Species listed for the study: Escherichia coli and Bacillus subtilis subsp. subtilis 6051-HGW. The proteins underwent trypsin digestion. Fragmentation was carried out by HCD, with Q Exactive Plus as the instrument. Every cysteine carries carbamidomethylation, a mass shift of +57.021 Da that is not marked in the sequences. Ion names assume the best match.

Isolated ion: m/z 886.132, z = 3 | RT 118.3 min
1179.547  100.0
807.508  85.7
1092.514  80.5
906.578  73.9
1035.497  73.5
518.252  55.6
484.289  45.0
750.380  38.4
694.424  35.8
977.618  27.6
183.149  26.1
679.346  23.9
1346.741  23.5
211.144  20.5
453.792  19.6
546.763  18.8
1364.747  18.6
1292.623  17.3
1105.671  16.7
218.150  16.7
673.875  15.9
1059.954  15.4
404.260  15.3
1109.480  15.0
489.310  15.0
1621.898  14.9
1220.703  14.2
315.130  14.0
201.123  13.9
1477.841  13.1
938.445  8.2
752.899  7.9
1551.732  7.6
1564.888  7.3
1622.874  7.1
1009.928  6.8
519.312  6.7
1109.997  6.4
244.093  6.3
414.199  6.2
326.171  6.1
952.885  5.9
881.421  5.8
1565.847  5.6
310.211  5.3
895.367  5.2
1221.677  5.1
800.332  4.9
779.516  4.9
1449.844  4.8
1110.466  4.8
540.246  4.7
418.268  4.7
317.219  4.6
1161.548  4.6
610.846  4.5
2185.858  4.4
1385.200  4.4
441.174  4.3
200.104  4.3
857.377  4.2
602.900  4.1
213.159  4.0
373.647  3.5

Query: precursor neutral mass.
The m/z less the proton mass (1.00728), all multiplied by 3, is 2655.374 Da.

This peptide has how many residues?
A total of 26 residues.

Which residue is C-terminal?
K = lysine.

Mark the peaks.
1179.55: y12 | 807.51: b7 | 1092.51: y11 | 906.58: b8 | 1035.50: y10 | 518.25: y10^2 | 484.29: b4 | 750.38: y7 | 694.42: b6 | 977.62: b9 | 183.15: internal PI-CO | 679.35: y6 | 1346.74: b13-H2O | 211.14: internal PI | 453.79: b8^2 | 546.76: y11^2 | 1364.75: b13 | 1292.62: y13 | 1105.67: b10 | 218.15: y2 | 673.88: b13-H2O^2 | 404.26: b7^2 | 489.31: b9^2 | 1621.90: b16 | 1220.70: b11 | 315.13: internal AQD | 201.12: y2-NH3 | 1477.84: b14 | 938.45: y9 | 1551.73: y16 | 1564.89: b15 | 519.31: y5 | 244.09: internal QD | 414.20: internal VAQD | 326.17: internal IDP | 881.42: y8 | 779.52: a7 | 1449.84: a14 | 418.27: y4 | 317.22: y3 | 1161.55: y12-H2O | 610.85: b11^2 | 200.10: internal AQ | 213.16: internal IV

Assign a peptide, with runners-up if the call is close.
VRIDPIIVAQDGSLSGPGMACTTVAK - high

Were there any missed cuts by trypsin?
Missed sites: 1, after R2.

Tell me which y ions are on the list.
y2, y3, y4, y5, y6, y7, y8, y9, y10, y11, y12, y13 and y16.

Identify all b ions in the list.
b4, b6, b7, b8, b9, b10, b11, b13, b14, b15 and b16.